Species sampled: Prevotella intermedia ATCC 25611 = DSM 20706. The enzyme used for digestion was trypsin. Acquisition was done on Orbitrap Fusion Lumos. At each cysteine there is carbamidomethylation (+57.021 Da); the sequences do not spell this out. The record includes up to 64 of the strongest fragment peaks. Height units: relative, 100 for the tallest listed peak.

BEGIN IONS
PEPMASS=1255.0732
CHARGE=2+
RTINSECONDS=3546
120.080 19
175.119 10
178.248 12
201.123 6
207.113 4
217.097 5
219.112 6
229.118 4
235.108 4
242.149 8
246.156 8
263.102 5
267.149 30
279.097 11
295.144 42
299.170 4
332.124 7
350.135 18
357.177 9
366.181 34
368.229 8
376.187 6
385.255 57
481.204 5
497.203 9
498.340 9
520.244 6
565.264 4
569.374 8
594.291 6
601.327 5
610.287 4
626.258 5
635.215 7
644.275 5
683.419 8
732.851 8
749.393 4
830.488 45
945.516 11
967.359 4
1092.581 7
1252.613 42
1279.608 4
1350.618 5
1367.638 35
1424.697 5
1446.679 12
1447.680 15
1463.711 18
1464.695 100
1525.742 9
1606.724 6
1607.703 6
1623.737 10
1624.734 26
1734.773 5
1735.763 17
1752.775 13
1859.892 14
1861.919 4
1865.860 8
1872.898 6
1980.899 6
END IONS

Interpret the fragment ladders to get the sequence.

The 2+ precursor ion, m/z 1255.0732, has neutral mass 2508.132 Da.

The y ladder begins at 19.018 (water plus a proton) and is read from the C-terminus:
y1 175.119: +156.101 = R
y3 385.255: +210.136 = a mass that would fit L/I + P
y4 498.340: +113.085 = L/I
y5 569.374: +71.034 = A
y6 683.419: +114.045 = N
y7 830.488: +147.069 = F
y8 945.516: +115.028 = D
y9 1092.581: +147.065 = F
y10 1252.613: +160.032 = C(+57.02)
y11 1367.638: +115.025 = maybe D
y12 1464.695: +97.057 = P
y13 1624.734: +160.039 = C(+57.02)
y14 1752.775: +128.041 = Q
y15 1865.860: +113.085 = L/I
y16 1980.899: +115.039 = D
End of the y ladder to MH+: 528.24 = a gap (residues unknown)

b ladder, read from the N-terminal end, beginning with a proton (1.007):
b2 295.144: +294.137 = maybe F + F
b3 366.181: +71.037 = A
b5 644.275: +278.094 = a mass that would fit D + Y, or F + M, or M + M(+15.99)

The complement of y 1980.899 lies 163.07 from b 366.181: Y

That gives <294.137>AYDLQCP<115.025>CFDFNAL<210.136>R; these steps do not settle the rest. I and L are not distinguished.

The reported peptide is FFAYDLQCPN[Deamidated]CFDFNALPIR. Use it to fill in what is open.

FF weighs 294.137, for the gap of 294.137.
N[Deamidated] weighs 115.027, for the gap of 115.025.
PI weighs 210.137, for the gap of 210.136.
Calculated mass 2508.124 Da; observed 2508.132 Da.

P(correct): 0.99
What each peak is: 120.080 (imm. F), 175.119 (y1), 201.123 (internal DL-CO), 207.113 (internal AY-CO), 219.112 (internal FA), 229.118 (internal DL), 235.108 (internal AY), 242.149 (internal LQ), 263.102 (internal FD), 267.149 (a2), 279.097 (internal YD), 295.144 (b2), 299.170 (internal NAL), 350.135 (internal AYD), 357.177 (internal DLQ), 366.181 (b3), 368.229 (y3-NH3), 385.255 (y3), 497.203 (internal FAYD), 498.340 (y4), 520.244 (internal YDLQ), 569.374 (y5), 626.258 (b5-H2O), 635.215 (internal PN[Deamidated]CFD), 644.275 (b5), 683.419 (y6), 732.851 (y12(2+)), 830.488 (y7), 945.516 (y8), 1092.581 (y9), 1252.613 (y10), 1350.618 (y11-NH3), 1367.638 (y11), 1446.679 (y12-H2O), 1447.680 (y12-NH3), 1464.695 (y12), 1606.724 (y13-H2O), 1607.703 (y13-NH3), 1624.734 (y13), 1734.773 (y14-H2O), 1735.763 (y14-NH3), 1752.775 (y14), 1865.860 (y15), 1980.899 (y16)